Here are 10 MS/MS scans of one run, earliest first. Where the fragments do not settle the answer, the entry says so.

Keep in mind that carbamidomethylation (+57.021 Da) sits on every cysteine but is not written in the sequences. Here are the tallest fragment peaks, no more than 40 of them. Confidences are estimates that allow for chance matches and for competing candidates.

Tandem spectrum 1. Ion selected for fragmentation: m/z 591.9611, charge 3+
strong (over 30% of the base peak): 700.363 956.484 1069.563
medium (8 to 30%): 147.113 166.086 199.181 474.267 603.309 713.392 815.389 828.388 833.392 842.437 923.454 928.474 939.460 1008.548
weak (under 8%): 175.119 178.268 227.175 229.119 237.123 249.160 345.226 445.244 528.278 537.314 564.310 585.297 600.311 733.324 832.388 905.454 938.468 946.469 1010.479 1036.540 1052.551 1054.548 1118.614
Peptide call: GLVCETSVLDPEEGIR - fairly confident
Annotation: 175.12 = y1+; 345.23 = y3+; 474.27 = y4+; 585.30 = y5-H2O+; 603.31 = y5+; 700.36 = y6+; 815.39 = y7+; 828.39 = b8-H2O+; 928.47 = y8+

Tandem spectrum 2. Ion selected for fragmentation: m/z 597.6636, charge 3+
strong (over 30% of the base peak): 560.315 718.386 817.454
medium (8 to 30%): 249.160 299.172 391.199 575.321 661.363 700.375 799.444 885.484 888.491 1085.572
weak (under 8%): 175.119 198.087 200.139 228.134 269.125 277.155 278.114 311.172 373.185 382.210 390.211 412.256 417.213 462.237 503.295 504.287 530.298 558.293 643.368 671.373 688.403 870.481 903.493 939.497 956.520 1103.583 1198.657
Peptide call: LYNLALGGTAVGTGLNTR - confident
Annotation: 175.12 = y1+; 200.14 = internal NL-CO; 228.13 = internal NL; 249.16 = a2+; 277.16 = b2+; 278.11 = internal YN; 299.17 = internal NLA; 373.19 = b3-H2O+; 390.21 = y3+; 391.20 = b3+; 412.26 = internal NLAL; 462.24 = internal YNLA; 503.30 = y4+; 504.29 = b4+; 558.29 = b5-NH3+; 560.32 = y5+; 575.32 = b5+; 661.36 = y6+; 671.37 = b6-NH3+; 688.40 = b6+; 700.38 = y7-H2O+; 718.39 = y7+; 799.44 = y8-H2O+; 817.45 = y8+; 870.48 = y9-H2O+; 885.48 = b9-H2O+; 888.49 = y9+; 903.49 = b9+; 956.52 = b10-H2O+; 1085.57 = y12-H2O+; 1103.58 = y12+; 1198.66 = y13-H2O+

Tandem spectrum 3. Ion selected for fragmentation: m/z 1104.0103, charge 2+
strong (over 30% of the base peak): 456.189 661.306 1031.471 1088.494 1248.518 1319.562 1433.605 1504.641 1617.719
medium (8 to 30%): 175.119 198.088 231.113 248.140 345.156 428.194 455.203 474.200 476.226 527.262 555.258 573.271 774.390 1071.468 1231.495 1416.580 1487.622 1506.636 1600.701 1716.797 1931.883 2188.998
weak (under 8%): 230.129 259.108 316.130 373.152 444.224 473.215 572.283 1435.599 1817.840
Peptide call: QFGGTVLANACGPCIGQWDR - confident
Annotation: 175.12 = y1+; 248.14 = a2+; 259.11 = b2-NH3+; 316.13 = b3-NH3+; 373.15 = b4-NH3+; 428.19 = internal GPCI; 473.22 = b5-H2O+; 474.20 = b5-NH3+; 476.23 = y3+; 572.28 = b6-H2O+; 573.27 = b6-NH3+; 661.31 = y5+; 774.39 = y6+; 1031.47 = y8+; 1071.47 = y9-NH3+; 1088.49 = y9+; 1231.50 = y10-NH3+; 1248.52 = y10+; 1319.56 = y11+; 1487.62 = y13-NH3+; 1504.64 = y13+; 1600.70 = y14-NH3+; 1617.72 = y14+; 1716.80 = y15+; 1817.84 = y16+; 1931.88 = y18+

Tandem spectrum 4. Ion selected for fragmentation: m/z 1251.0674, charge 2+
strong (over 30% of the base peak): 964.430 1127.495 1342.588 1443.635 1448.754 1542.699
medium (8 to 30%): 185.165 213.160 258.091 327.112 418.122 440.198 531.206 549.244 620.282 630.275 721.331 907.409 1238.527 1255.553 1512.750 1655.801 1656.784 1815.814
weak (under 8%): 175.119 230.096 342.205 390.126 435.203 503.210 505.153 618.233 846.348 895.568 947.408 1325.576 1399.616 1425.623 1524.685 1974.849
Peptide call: LVESPCCIVTSQYGWTANMER - confident
Annotation: 175.12 = y1+; 185.17 = a2+; 213.16 = b2+; 230.10 = internal PC-CO; 258.09 = internal PC; 342.21 = b3+; 418.12 = internal PCC; 435.20 = y3+; 505.15 = internal SPCC; 531.21 = internal PCCI; 549.24 = y4+; 620.28 = y5+; 630.28 = internal PCCIV; 721.33 = y6+; 846.35 = b7+; 907.41 = y7+; 947.41 = y8-NH3+; 964.43 = y8+; 1127.50 = y9+; 1238.53 = y10-NH3+; 1255.55 = y10+; 1342.59 = y11+; 1425.62 = y12-H2O+; 1443.64 = y12+; 1524.69 = y13-H2O+; 1542.70 = y13+; 1815.81 = y15+

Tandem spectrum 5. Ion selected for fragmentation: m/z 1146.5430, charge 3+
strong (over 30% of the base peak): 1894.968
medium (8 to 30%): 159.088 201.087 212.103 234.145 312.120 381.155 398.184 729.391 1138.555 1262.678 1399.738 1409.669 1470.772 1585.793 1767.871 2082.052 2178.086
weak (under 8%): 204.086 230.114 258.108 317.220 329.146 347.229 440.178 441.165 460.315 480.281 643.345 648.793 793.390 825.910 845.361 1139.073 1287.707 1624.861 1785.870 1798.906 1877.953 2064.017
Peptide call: QEAEACDCLQGFQLVHSLGGGTGSGM[Oxidation]GTLLISK - tentative
Annotation: 230.11 = a2+; 234.15 = y2+; 258.11 = b2+; 312.12 = b3-NH3+; 329.15 = b3+; 347.23 = y3+; 440.18 = b4-H2O+; 441.17 = b4-NH3+; 460.32 = y4+; 1624.86 = y18-CH4SO+

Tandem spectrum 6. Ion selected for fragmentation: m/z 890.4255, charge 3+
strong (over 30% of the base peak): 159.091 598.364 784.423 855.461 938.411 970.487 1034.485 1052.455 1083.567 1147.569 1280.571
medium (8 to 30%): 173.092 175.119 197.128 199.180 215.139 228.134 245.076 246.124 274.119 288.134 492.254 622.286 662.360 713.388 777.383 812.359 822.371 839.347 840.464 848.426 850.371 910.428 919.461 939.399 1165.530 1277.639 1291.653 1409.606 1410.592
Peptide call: IENHQGCVNLDEIIDAADGIM[Oxidation]VAR - confident
Annotation: 175.12 = y1+; 215.14 = a2+; 228.13 = internal NL; 245.08 = internal DE; 492.25 = y4+; 598.36 = y6-CH4SO+; 622.29 = b5+; 662.36 = y6+; 713.39 = y7-CH4SO+; 777.38 = y7+; 784.42 = y8-CH4SO+; 839.35 = b7+; 848.43 = y8+; 855.46 = y9-CH4SO+; 919.46 = y9+; 938.41 = b8+; 970.49 = y10-CH4SO+; 1034.49 = y10+; 1052.46 = b9+; 1083.57 = y11-CH4SO+; 1147.57 = y11+; 1165.53 = b10+; 1280.57 = b11+; 1409.61 = b12+

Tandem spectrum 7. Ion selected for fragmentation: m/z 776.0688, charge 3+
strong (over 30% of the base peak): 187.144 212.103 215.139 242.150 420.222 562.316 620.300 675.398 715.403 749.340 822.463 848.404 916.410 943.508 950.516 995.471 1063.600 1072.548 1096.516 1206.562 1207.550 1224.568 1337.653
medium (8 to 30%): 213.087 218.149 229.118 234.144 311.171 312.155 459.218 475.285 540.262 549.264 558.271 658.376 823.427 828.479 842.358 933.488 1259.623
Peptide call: ETVVEVPNVTWEDIGGLQNVK - fairly confident
Annotation: 213.09 = b2-H2O+; 312.16 = b3-H2O+; 540.26 = b5-H2O+; 558.27 = b5+; 658.38 = y6+; 715.40 = y7+; 828.48 = y8+; 943.51 = y9+; 1072.55 = y10+
Probable second peptide in the scan: TLIQTFVEAEWSK/2 at m/z 776.40, with 620.30 = y5+; 749.34 = y6+; 848.40 = y7+; 995.47 = y8+; 1096.52 = y9+; 1224.57 = y10+; 1337.65 = y11+

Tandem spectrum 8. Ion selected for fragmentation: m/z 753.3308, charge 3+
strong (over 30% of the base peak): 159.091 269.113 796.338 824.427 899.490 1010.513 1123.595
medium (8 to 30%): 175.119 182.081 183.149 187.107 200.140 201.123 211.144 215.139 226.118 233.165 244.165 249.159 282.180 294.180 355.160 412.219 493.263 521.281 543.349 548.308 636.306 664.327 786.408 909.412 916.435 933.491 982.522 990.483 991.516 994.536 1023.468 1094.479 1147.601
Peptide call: WDVNINDCFANICDAQFR - fairly confident
Annotation: 159.09 = imm(W); 175.12 = y1+; 521.28 = y4+; 636.31 = y5+; 796.34 = y6+; 909.41 = y7+; 1023.47 = y8+

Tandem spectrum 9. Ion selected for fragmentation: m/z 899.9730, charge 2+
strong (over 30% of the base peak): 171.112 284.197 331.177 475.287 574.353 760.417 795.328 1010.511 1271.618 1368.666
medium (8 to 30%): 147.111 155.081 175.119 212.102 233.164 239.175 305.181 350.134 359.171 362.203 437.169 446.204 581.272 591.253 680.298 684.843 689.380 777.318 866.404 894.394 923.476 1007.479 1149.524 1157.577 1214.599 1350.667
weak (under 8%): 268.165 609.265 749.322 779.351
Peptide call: GIIFPGGFSYADVLGSAK - confident
Annotation: 147.11 = y1+; 155.08 = internal PG; 171.11 = b2+; 212.10 = internal PGG; 284.20 = b3+; 305.18 = y3+; 350.13 = internal YAD; 359.17 = internal FPGG; 362.20 = y4+; 446.20 = internal PGGFS; 475.29 = y5+; 574.35 = y6+; 609.27 = internal PGGFSY; 684.84 = y14++; 689.38 = y7+; 760.42 = y8+; 923.48 = y9+; 1010.51 = y10+; 1157.58 = y11+; 1214.60 = y12+; 1271.62 = y13+; 1350.67 = y14-H2O+; 1368.67 = y14+

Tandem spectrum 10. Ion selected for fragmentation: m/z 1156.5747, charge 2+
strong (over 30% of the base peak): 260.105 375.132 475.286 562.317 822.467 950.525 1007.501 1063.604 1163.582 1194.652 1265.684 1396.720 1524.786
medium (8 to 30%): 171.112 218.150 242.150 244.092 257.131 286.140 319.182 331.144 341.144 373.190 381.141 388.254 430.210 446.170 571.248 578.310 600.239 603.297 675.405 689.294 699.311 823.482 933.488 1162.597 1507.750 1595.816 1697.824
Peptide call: VAMQDATAQMAMLQFISSGLAK - confident
Annotation: 171.11 = b2+; 218.15 = y2+; 242.15 = internal LQ; 244.09 = internal QD; 260.11 = internal MQ; 331.14 = internal AMQ; 373.19 = internal MLQ; 375.13 = internal MQD; 388.25 = y4+; 430.21 = b4+; 446.17 = internal AMQD; 475.29 = y5+; 562.32 = y6+; 675.41 = y7+; 699.31 = b7-H2O+; 822.47 = y8+; 950.53 = y9+; 1063.60 = y10+; 1194.65 = y11+; 1265.68 = y12+; 1396.72 = y13+; 1507.75 = y14-NH3+; 1524.79 = y14+; 1595.82 = y15+

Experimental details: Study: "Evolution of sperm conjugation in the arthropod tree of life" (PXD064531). Sample details: organism: Cuerna striata; material: spermatostyles (pooled from several males); extract: SDS-PAGE gel slice, in-gel tryptic digest; fraction: gel slice 2. The digesting enzyme was trypsin. Data were collected on Orbitrap Fusion Lumos.